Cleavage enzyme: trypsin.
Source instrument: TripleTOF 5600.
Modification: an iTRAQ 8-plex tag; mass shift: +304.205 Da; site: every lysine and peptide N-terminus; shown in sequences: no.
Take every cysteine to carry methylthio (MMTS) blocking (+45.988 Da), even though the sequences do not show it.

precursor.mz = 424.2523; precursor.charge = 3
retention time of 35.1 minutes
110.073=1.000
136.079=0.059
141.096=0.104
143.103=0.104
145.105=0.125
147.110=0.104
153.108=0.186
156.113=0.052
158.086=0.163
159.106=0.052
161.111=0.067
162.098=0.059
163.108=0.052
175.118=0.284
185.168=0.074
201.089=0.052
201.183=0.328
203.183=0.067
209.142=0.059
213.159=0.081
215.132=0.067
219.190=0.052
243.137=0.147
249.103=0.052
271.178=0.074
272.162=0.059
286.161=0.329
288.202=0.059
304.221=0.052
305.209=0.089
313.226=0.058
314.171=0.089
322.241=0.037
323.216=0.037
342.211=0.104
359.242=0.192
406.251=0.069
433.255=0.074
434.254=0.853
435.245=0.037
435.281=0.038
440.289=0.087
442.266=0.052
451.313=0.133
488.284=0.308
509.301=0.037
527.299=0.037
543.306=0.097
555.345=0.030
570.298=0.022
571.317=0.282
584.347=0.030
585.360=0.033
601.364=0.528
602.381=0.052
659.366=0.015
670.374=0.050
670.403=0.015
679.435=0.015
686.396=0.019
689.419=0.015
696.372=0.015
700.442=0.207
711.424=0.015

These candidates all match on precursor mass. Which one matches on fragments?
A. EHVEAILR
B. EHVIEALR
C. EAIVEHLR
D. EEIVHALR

EHVIEALR, candidate B. How many b and y ions does each candidate match? 8 for A, 10 for B, 3 for C and 4 for D.

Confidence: near certain, 99%
Annotation: 110.07 is Imm-H | 175.12 is y1 | 201.09 is internal EA | 213.16 is internal VI | 271.18 is y2-NH3 | 286.16 is b2^2 | 288.20 is y2 | 314.17 is internal IEA | 342.21 is y3-NH3 | 359.24 is y3 | 434.25 is b1 | 488.28 is y4 | 571.32 is b2 | 584.35 is y5-NH3 | 601.36 is y5 | 670.37 is b3 | 700.44 is y6